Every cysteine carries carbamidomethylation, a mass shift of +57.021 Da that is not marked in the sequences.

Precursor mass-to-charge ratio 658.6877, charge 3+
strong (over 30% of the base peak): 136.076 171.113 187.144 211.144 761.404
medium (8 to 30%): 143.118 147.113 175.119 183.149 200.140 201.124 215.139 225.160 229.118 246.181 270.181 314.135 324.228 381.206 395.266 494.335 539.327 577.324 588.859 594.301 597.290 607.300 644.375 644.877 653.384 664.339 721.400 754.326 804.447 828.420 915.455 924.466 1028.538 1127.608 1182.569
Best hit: VAVPLIAQGNSYPSETTVK
Estimated confidence: 0.99
Not ruled out: n/a
Mods: none | Chemical formula: C88H144N22O29 | Calculated monoisotopic mass: 1973.0470 Da | Precursor error: -2.9 ppm | Intensity explained: 52% | Backbone bonds with an ion: 8 of 18 | Stretches of unproven order: V1-A2, P4-Q8, G9-S11, P13-S14, E15-T17
Ion assignments: 147.113 = y1+; 246.181 = y2+; 577.324 = y5+; 761.404 = y7+; 381.206 = y7++; 924.466 = y8+; 1182.569 = y11+; 171.113 = b2+; 270.181 = b3+; 143.118 = a2+; 183.149 = int. PL-CO; 201.124 = int. TV; 211.144 = int. PL; 314.135 = int. PSE; 324.228 = int. PLI; 395.266 = int. PLIA; 136.076 = imm Y

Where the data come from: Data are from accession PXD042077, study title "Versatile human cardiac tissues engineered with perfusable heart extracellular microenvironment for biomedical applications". The sample originates from Sus scrofa domesticus. Sample conditions: material: decellularized heart extracellular matrix hydrogel. The protease here was trypsin. Spectra were recorded on Q Exactive HF using HCD fragmentation.